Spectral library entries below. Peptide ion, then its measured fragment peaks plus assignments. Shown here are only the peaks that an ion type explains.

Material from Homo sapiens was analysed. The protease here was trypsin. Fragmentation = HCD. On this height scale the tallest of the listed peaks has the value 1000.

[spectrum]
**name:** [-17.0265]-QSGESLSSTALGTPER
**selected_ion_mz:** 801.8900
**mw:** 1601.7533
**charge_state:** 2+
# mass	I(rel)	annotation
171.113	83	internal LG
175.120	387	y1
187.072	217	internal GE
242.151	126	internal ALG
256.094	142	b3
272.161	84	internal LGT
274.106	87	internal SGE
304.163	142	y2
385.135	119	b4
401.215	630	y3
454.156	135	b5-H2O
472.171	104	b5
502.264	100	y4
559.289	715	y5
567.244	142	b6-H2O
672.378	127	y6
743.407	1000	y7
931.489	126	y9
1018.514	389	y10
P(correct): 0.99